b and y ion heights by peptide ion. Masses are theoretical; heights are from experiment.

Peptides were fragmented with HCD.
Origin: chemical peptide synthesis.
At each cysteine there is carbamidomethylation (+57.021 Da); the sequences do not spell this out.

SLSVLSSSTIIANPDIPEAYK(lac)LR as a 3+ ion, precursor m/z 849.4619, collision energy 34
-----
175.119, 69 y1
201.123, 133 b2
288.155, 74 b3
288.203, 26 y2
387.224, 37 b4
474.761, 142 y7++
488.319, 37 y3
500.308, 32 b5
531.303, 13 y8++
587.340, 12 b6
637.343, 17 y10++
651.382, 91 y4
674.372, 18 b7
694.364, 8 y11++
722.420, 164 y5
761.404, 7 b8
851.462, 103 y6
862.452, 8 b9
948.515, 999 y7
975.536, 17 b10
1061.599, 317 y8
1088.620, 13 b11
1176.626, 58 y9
1273.679, 348 y10
1273.700, 348 b13
1387.722, 75 y11
1458.759, 73 y12
1571.843, 39 y13
-----

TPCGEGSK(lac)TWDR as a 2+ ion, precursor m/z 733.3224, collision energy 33
-----
175.119, 360 y1
199.108, 123 b2
290.146, 78 y2
416.160, 69 b4
432.714, 7 y6++
476.225, 112 y3
554.257, 8 y9++
577.273, 204 y4
588.753, 14 b10++
602.224, 59 b6
777.389, 122 y5
864.421, 149 y6
921.442, 654 y7
1050.485, 241 y8
1107.506, 999 y9
-----

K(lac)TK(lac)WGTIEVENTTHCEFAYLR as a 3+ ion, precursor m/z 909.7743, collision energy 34
-----
175.119, 542 y1
288.203, 246 y2
302.171, 711 b2
451.266, 239 y3
502.287, 999 b3
522.303, 261 y4
598.779, 24 y9++
669.372, 387 y5
688.366, 146 b4
745.388, 102 b5
766.386, 30 b12++
798.414, 301 y6
846.436, 60 b6
958.445, 21 y7
1020.478, 198 y17++
1088.562, 26 b8
1297.599, 28 y10
-----